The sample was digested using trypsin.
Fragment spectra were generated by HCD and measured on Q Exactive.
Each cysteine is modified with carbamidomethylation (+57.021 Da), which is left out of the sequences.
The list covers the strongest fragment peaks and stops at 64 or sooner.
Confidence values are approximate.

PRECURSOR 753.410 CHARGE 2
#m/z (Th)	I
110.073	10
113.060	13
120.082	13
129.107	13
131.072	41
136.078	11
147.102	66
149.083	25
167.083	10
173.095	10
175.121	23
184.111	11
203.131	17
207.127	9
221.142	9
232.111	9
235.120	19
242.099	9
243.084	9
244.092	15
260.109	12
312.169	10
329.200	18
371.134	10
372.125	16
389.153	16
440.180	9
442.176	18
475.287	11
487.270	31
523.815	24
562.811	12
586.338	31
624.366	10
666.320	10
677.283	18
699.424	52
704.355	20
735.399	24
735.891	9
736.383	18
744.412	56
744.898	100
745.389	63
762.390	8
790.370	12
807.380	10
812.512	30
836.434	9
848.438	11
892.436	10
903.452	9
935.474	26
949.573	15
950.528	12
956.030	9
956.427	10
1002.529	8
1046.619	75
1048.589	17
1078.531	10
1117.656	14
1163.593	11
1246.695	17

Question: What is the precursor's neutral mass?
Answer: The calculation (m/z − 1.00728) × 2 returns 1504.805 Da.

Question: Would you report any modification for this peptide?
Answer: Modifications to report: none.

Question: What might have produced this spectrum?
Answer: QMEAPHIIVGTPGR (firm, 99%)

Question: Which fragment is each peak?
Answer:
H immonium	110.073
y1	175.121
int PH-CO	207.127
a2	232.111
int PH	235.120
b2-H2O	242.099
b2-NH3	243.084
b2	260.109
y3-NH3	312.169
y3	329.200
b3-NH3	372.125
b3	389.153
b4-H2O	442.176
y9^2+	475.287
y5	487.270
y10^2+	523.815
y6	586.338
b6-NH3	677.283
y7	699.424
prec-H2O^2+	744.412
prec-NH3^2+	744.898
b7-NH3	790.370
b7	807.380
y8	812.512
b8-NH3	903.452
y9	949.573
b9-NH3	1002.529
y10	1046.619
y11	1117.656
y12	1246.695

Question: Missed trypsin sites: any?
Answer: Count: 0.

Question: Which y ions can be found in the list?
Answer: y1, y3, y5, y6, y7, y8, y9, y10, y11 and y12.

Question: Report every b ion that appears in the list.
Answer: b2, b3 and b7.